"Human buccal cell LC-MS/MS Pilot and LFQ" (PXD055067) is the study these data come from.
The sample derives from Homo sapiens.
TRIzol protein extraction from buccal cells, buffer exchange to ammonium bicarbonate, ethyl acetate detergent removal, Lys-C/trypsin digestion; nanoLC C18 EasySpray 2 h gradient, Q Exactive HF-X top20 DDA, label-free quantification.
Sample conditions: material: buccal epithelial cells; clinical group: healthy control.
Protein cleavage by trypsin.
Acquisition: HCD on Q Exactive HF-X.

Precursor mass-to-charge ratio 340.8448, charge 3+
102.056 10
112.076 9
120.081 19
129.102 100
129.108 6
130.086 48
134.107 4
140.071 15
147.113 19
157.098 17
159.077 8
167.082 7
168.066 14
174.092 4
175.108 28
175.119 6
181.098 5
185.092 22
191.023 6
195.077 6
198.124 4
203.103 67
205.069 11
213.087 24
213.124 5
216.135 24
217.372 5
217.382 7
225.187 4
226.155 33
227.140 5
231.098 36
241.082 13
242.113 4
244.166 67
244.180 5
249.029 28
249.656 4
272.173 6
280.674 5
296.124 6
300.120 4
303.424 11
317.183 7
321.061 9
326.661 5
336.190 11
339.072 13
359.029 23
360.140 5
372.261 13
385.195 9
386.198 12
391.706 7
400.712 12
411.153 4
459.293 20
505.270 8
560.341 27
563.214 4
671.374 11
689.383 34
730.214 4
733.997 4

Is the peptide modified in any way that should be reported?
Negative.

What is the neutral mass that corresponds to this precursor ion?
Taking the proton mass 1.00728 off the m/z and then multiplying by 3 gives 1019.513 Da.

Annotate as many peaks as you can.
147.113: y1
244.166: y2
372.261: y3
459.293: y4
560.341: y5
280.674: y5++
689.383: y6
203.103: b2
129.102: y1-H2O
130.086: y1-NH3
226.155: y2-H2O
227.140: y2-NH3
671.374: y6-H2O
336.190: y6-H2O++
400.712: y7-H2O++
185.092: b2-H2O
175.108: a2
317.183: internal TSK
360.140: internal TEE
102.056: immonium E

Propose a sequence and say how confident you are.
TTEETSKPK - almost certain

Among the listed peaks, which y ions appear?
y1, y2, y3, y4, y5 and y6.